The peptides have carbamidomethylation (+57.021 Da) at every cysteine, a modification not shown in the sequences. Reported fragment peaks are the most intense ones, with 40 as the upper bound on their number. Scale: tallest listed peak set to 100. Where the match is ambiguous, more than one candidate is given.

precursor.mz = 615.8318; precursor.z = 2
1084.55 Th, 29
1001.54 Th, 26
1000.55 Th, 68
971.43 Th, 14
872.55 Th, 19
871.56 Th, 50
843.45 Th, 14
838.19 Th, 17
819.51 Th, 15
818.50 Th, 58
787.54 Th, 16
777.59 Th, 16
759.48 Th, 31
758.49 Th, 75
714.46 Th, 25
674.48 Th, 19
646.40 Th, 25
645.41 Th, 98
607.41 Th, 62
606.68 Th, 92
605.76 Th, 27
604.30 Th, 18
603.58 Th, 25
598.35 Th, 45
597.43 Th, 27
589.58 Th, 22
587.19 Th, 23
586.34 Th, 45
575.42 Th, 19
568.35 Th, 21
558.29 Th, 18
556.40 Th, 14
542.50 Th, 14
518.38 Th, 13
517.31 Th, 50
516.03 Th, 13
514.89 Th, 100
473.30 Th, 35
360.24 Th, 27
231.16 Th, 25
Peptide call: TEELLQEQLK, 99%
Modified residues: none; Chemical formula: C53H91N13O20; Calculated monoisotopic mass: 1229.6503 Da; Mass error: -1.0 ppm; Order not shown by the fragments: T1-E2
Matched peaks: b2 231.16; b3 360.24; b4 473.30; y4 517.31; y4 isotope 518.38; y9-H2O++ 556.40; b5-H2O 568.35; b5 586.34; b5 isotope 587.19; parent-H2O++ 606.68; y5 645.41; y5 isotope 646.40; b6 714.46; y6 758.49; y6 isotope 759.48; b7 843.45; y7 871.56; y7 isotope 872.55; b8 971.43; y8 1000.55; y8 isotope 1001.54; b9 1084.55

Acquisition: Species of origin: Magallana gigas. The sample: material: gill mitochondria; extract: phosphoprotein-enriched mitochondrial proteins. Protease used: trypsin. MS2 resolution: low (0.5 m/z tolerance).